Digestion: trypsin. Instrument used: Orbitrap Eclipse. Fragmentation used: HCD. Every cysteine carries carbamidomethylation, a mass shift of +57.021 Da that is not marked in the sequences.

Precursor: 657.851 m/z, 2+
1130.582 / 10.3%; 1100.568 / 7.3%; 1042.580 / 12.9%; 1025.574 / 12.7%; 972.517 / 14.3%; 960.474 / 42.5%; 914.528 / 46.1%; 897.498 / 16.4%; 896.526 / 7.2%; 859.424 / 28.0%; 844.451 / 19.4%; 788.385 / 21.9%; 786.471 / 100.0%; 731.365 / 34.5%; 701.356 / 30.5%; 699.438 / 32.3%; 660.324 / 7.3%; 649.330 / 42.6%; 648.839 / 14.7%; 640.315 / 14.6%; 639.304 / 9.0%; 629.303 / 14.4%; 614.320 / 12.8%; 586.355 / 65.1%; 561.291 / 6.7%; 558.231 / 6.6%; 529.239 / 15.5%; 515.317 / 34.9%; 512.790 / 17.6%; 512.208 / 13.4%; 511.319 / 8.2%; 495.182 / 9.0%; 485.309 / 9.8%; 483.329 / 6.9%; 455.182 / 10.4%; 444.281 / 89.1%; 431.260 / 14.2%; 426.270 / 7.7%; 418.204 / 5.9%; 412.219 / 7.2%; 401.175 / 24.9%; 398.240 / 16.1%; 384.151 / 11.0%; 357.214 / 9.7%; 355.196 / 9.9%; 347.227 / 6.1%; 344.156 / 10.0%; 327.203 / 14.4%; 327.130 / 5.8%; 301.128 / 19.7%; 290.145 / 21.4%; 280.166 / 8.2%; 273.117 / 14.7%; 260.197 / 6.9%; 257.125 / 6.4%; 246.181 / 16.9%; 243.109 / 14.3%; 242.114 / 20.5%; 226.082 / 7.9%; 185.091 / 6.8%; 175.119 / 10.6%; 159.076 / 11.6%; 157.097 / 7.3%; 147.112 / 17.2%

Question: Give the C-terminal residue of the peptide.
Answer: That is lysine (K).

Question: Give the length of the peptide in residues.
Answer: The peptide is 13 residues long.

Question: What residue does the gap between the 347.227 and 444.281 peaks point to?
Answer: Between the peaks lies a gap of 97.054, matching proline (P), for which the residue mass is 97.053.

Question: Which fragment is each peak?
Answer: 147.112 -> y1, 246.181 -> y2, 347.227 -> y3, 444.281 -> y4, 515.317 -> y5, 586.355 -> y6, 699.438 -> y7, 786.471 -> y8, 914.528 -> y9, 1042.580 -> y10, 159.076 -> b2, 273.117 -> b3, 401.175 -> b4, 529.239 -> b5, 426.270 -> y4-H2O, 897.498 -> y9-NH3, 512.790 -> y10-H2O²⁺, 384.151 -> b4-NH3, 512.208 -> b5-NH3, 243.109 -> internal-NQ, 257.125 -> internal-QQ

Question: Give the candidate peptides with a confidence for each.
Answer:
1. TGNQQSIAAPTVK [firm]
Likely co-fragmented peptide: QSQQIAQDELR, charge 2, m/z 658.33; its peaks: 175.119 -> y1, 344.156 -> b3, 660.324 -> y5, 731.365 -> y6, 844.451 -> y7, 1100.568 -> y9